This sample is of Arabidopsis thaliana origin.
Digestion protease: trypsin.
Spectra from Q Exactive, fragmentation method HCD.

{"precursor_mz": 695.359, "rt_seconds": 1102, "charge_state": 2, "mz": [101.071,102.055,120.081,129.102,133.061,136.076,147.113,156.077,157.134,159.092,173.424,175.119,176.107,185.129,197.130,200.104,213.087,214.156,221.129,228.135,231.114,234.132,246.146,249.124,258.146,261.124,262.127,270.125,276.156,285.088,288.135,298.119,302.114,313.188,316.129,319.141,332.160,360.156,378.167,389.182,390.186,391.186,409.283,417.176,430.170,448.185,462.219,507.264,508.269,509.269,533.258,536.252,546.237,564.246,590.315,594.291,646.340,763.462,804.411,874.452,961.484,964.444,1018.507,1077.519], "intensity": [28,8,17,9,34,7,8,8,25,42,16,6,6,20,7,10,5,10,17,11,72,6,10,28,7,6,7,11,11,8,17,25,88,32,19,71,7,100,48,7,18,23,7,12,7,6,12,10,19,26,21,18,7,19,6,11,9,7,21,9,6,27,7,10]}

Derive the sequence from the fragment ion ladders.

Converting the precursor at m/z 695.359 (2+) to neutral mass gives 1388.703 Da.

y series read C-terminus first; origin at water plus a proton (19.018):
y1 147.113: +128.095 = K
y2 276.156: +129.043 = E
y3 391.186: +115.030 = D
y4 462.219: +71.033 = A
y5 533.258: +71.039 = A
y6 646.340: +113.082 = L/I
y8 804.411: +158.071 = a gap consistent with A + S, or G + T
y9 964.444: +160.033 = C(+57.02)
y10 1077.519: +113.075 = L/I
What remains between the final y ion and the whole peptide (MH+)? 312.19 = a gap consistent with R + R

The b series goes from the N-terminus, and its starting value is a proton (1.007):
b2 185.129: +184.122 = a gap consistent with A + L/I
b3 313.188: +128.059 = Q

Reading, N- to C-terminus: {184.122}QLC(+57.02){158.071}LAADEK (unresolved stretches are given as masses). L = Leu or Ile.

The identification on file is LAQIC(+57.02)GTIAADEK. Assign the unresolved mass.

184.122 Da is LA, whose residues add up to 184.121.
158.071 Da is GT, whose residues add up to 158.069.
Whole peptide: calculated 1388.697 Da, measured 1388.703.

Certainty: 0.99
Peak annotations: 101.07 (immonium Q) | 102.06 (immonium E) | 129.10 (y1-18) | 147.11 (y1) | 157.13 (a2) | 185.13 (b2) | 258.15 (y2-18) | 276.16 (y2) | 313.19 (b3) | 391.19 (y3) | 462.22 (y4) | 533.26 (y5) | 594.29 (y11-18^2) | 646.34 (y6) | 804.41 (y8) | 964.44 (y9) | 1077.52 (y10)